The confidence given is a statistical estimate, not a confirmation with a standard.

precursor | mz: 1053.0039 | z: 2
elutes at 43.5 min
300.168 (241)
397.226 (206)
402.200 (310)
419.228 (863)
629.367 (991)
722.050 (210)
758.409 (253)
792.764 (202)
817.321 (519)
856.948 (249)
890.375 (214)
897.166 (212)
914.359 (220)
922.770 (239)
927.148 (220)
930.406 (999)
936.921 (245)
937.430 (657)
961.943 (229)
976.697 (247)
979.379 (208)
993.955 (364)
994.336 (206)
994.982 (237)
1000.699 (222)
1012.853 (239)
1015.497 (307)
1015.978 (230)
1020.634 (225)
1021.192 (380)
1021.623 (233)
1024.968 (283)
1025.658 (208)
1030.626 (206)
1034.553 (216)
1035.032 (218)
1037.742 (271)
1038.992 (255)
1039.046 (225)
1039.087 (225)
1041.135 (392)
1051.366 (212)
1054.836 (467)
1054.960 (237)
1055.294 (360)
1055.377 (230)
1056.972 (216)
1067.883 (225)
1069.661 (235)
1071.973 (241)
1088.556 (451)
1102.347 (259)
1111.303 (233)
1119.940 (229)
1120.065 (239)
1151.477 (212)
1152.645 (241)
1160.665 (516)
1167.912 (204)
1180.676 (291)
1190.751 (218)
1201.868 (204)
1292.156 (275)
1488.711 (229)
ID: DVEEATDGLSTTQEPIWLT
How sure: highly likely, 90%
Error: +4.0 ppm; Explained intensity: 22%; Bond coverage: 6 of 18; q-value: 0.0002; From protein: Endoplasmic reticulum resident protein 27 (Erp27, Q9D8U3); Position in protein: 26-44; Protein's organism: Mus musculus; Measured neutral mass: 2103.993 Da; Residues the ladder does not order: D1-G8, T11-Q13, P15-I16, W17-T19
Fragment assignments: 930.406 (b9), 629.367 (y5), 419.228 (y3), 817.321 (b8), 1088.556 (y9), 758.409 (y6), 397.226 (internal PIW)

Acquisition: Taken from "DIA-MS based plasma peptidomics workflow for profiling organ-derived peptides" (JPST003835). The sample derives from Mus musculus. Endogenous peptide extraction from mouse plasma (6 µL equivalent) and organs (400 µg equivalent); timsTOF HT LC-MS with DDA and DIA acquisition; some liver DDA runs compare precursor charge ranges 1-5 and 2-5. The sample: material: pancreas; extract: endogenous peptide extract. Sample preparation did not include digestion with a protease. Tandem mass spectra were obtained on timsTOF HT.